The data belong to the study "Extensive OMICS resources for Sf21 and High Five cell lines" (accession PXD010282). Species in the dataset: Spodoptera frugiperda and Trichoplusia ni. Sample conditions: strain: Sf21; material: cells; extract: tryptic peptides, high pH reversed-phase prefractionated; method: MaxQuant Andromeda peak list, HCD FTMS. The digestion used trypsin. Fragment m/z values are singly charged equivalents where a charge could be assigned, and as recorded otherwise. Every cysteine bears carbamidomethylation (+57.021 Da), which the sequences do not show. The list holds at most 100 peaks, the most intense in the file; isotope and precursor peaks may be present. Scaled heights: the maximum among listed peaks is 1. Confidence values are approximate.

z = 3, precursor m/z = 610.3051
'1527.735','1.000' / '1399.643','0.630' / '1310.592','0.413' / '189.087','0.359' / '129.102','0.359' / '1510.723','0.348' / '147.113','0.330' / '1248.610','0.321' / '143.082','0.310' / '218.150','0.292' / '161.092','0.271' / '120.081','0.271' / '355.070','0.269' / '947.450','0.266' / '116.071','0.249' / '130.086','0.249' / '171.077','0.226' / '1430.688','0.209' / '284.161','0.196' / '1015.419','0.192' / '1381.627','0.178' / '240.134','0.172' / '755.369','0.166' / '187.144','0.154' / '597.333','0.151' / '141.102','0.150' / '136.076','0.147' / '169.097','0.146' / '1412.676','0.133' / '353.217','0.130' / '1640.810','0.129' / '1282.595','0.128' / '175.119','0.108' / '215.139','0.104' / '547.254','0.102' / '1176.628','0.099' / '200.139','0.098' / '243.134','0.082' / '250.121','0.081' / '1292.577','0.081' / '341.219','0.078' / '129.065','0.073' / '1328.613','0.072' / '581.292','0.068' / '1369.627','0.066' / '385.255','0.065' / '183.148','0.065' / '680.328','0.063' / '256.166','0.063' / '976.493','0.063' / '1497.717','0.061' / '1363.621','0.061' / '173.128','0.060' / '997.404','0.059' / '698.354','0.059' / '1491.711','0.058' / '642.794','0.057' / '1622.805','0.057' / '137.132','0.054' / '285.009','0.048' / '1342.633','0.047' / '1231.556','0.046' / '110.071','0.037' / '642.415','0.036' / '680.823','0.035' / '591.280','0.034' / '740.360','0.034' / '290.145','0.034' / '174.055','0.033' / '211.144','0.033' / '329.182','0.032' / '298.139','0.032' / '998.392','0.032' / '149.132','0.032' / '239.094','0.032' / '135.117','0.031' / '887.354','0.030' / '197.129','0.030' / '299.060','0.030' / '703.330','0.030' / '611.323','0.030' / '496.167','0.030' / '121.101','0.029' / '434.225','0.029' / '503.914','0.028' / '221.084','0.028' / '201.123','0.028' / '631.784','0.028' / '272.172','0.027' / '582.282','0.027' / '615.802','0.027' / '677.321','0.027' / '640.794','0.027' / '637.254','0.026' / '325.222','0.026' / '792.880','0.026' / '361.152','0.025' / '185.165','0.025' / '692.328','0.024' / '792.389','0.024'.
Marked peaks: imm. F at 120.081 | y1-H2O at 129.102 | y1-NH3 at 130.086 | PA-CO internal at 141.102 | AA internal at 143.082 | y1 at 147.113 | a2 at 161.092 | PA internal at 169.097 | b2-H2O at 171.077 | LP-CO internal at 183.148 | TL-CO internal at 187.144 | b2 at 189.087 | TL-H2O internal at 197.129 | y2-H2O at 200.139 | y2-NH3 at 201.123 | LP internal at 211.144 | TL internal at 215.139 | y2 at 218.150 | PAA internal at 240.134 | AAL internal at 256.166 | b3-H2O at 284.161 | y3-H2O at 329.182 | LPAA internal at 353.217 | y4 at 434.225 | y5 at 581.292 | y13++ at 680.328 | y15-H2O++ at 755.369 | b13 at 1248.610 | y14-H2O at 1412.676 | y14 at 1430.688 | y15-NH3 at 1510.723 | y15 at 1527.735 | y16-H2O at 1622.805 | y16 at 1640.810
Possible peptides: {"STLPAALVSAIADFSEAK with a calcium ion in place of two protons (+37.947 Da) (unlocalised)": "40%"}
Observed mass: 1827.893 Da